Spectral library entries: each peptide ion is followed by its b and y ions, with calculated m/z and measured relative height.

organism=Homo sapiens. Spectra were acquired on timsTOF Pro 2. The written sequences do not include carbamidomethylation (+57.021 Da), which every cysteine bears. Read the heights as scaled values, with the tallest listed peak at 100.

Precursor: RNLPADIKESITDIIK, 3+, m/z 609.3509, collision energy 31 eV
260.197,48.61 = y2
295.181,19.76 = y5²⁺
334.180,45.46 = b6²⁺
373.281,41.50 = y3
384.235,45.46 = b3
454.769,34.79 = b8²⁺
481.288,21.74 = b4
488.308,16.99 = y4
519.291,69.19 = b9²⁺
523.808,45.07 = y9²⁺
552.325,16.21 = b5
562.807,28.86 = b10²⁺
580.350,54.93 = y10²⁺
589.356,38.33 = y5
619.349,52.20 = b11²⁺
637.864,22.53 = y11²⁺
667.352,80.22 = b6
702.440,22.53 = y6
727.386,36.35 = b13²⁺
780.436,75.49 = b7
783.928,35.18 = b14²⁺
789.472,100.00 = y7
840.470,33.59 = b15²⁺
908.531,15.81 = b8
918.514,50.98 = y8
1037.574,33.20 = b9
1046.609,52.59 = y9
1124.606,29.25 = b10

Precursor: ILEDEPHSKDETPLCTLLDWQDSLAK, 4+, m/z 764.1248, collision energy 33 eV
227.175,54.49 = b2
481.733,83.35 = y8²⁺
533.293,72.41 = y5
538.275,61.52 = y9²⁺
582.780,49.37 = b10²⁺
600.288,56.40 = b5
661.352,51.27 = y6
697.825,68.60 = b12²⁺
746.352,100.00 = b13²⁺
802.894,66.02 = b14²⁺
834.399,42.31 = b7
847.431,96.14 = y7
882.909,91.02 = b15²⁺
921.431,53.86 = b8
933.433,51.27 = b16²⁺
962.458,78.22 = y8
989.975,55.13 = b17²⁺
1002.983,52.59 = y17²⁺
1046.517,83.98 = b18²⁺
1075.542,58.35 = y9
1104.031,57.71 = b19²⁺
1188.626,17.94 = y10
1289.674,37.18 = y11

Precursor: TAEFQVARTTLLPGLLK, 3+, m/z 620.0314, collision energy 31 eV
260.197,8.81 = y2
264.181,6.57 = y5²⁺
302.135,16.83 = b3
430.302,6.51 = y4
449.203,12.95 = b4
452.238,7.17 = b8²⁺
502.762,7.56 = b9²⁺
527.355,16.04 = y5
556.364,5.26 = y10²⁺
577.262,4.93 = b5
591.882,22.95 = y11²⁺
609.828,5.00 = b11²⁺
640.439,9.86 = y6
641.416,21.83 = y12²⁺
676.330,5.79 = b6
705.446,23.54 = y13²⁺
747.367,4.08 = b7
753.523,11.96 = y7
778.980,47.27 = y14²⁺
799.949,5.72 = b15²⁺
843.501,100.00 = y15²⁺
854.571,4.73 = y8
879.020,19.13 = y16²⁺
903.468,7.95 = b8
955.619,4.08 = y9
1004.516,3.68 = b9
1105.564,2.04 = b10
1182.757,3.29 = y11
1218.648,3.35 = b11
1331.732,3.88 = b12